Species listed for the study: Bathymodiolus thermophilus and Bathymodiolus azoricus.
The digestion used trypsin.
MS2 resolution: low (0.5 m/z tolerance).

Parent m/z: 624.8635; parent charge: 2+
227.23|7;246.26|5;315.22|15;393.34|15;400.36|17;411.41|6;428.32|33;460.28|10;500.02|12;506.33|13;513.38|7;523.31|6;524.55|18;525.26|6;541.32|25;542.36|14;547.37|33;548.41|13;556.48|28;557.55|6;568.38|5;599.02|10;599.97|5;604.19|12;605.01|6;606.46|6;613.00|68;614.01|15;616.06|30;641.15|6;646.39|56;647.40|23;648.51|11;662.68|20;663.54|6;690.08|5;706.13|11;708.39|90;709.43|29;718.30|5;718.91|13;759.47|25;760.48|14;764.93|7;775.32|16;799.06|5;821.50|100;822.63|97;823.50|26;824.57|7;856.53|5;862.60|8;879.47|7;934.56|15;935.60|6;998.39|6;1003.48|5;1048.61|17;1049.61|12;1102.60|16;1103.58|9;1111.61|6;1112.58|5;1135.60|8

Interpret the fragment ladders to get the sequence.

The precursor m/z of 624.8635 at charge 2+ translates to a neutral mass of 1247.712 Da.

y ladder, read from the C-terminal end, beginning with water plus a proton (19.018):
y2 246.26: +227.24 = maybe A + R, or K/Q + V, or L/I + N; order not shown
y3 393.34: +147.08 = F
y4 506.33: +112.99 = L/I
y6 708.39: +202.06 = maybe A + M, or C + V, or D + S, or T + T; order not shown
y7 821.50: +113.11 = L/I
y8 934.56: +113.06 = L/I
y9 1048.61: +114.05 = N
y10 1135.60: +86.99 = S
Last y -> MH+ (whole peptide): 113.12 = L/I

The b series goes from the N-terminus, and its starting value is a proton (1.007):
b? 315.22: +314.21 = maybe K/Q + W; order not shown
b? 428.32: +113.10 = L/I
b? 541.32: +113.00 = L/I
b? 856.53: +315.21 = maybe E + W; order not shown
b? 1003.48: +146.95 = F
b? 1102.60: +99.12 = V
MH+ minus water minus the last b ion: 128.11 = K/Q

The steps fix LSNLL<gap 202.06>LFV(K/Q), where a mass stands for residues that they leave open. L stands for leucine or isoleucine, which have the same mass.

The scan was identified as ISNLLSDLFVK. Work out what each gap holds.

202.06 = SD (calculated 202.059)
Total: 1247.713 Da calculated, 1247.712 Da from the precursor.

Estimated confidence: 99%
Peak assignments: 246.26 (y2), 315.22 (b3), 393.34 (y3), 400.36 (a4), 428.32 (b4), 506.33 (y4), 513.38 (a5), 523.31 (b5-H2O), 541.32 (b5), 568.38 (y10++), 616.06 (p-H2O++), 708.39 (y6), 709.43 (y6 isotope), 821.50 (y7), 856.53 (b8), 934.56 (y8), 935.60 (y8 isotope), 1003.48 (b9), 1048.61 (y9), 1049.61 (y9 isotope), 1102.60 (b10), 1103.58 (b10 isotope), 1135.60 (y10)